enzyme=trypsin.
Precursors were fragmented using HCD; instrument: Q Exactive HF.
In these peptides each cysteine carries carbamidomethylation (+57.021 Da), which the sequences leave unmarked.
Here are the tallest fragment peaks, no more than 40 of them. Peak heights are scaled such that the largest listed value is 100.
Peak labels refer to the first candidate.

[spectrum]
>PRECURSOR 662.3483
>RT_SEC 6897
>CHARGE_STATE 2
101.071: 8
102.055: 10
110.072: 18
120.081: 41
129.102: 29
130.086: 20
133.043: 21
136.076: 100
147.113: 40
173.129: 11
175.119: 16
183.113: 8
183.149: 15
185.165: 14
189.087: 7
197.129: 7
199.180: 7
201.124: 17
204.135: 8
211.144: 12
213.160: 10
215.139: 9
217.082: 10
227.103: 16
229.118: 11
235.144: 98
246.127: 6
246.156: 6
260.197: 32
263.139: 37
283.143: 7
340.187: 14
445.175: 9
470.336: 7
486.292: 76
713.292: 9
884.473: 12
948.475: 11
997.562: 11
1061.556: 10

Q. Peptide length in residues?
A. The peptide is 11 residues long.

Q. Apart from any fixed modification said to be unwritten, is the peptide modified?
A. Yes: oxidation on M5.

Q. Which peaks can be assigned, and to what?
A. y1 at 147.113, y2 at 260.197, y4 at 486.292, y8 at 948.475, y9 at 1061.556, b2 at 263.139, y1-H2O at 129.102, y1-NH3 at 130.086, y8-CH4SO at 884.473, y9-CH4SO at 997.562, a2 at 235.144, int. SI-CO at 173.129, int. SI-H2O at 183.113, int. IP-CO at 183.149, int. VL-CO at 185.165, int. SI at 201.124, int. IP at 211.144, int. VL at 213.160, int. PE at 227.103, int. LD at 229.118, int. IPE at 340.187, Imm-E at 102.055, Imm-Y at 136.076

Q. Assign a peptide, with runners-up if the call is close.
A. YVLDM(ox)SIPEIK
Est. probability: 99%

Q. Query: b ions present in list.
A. b2.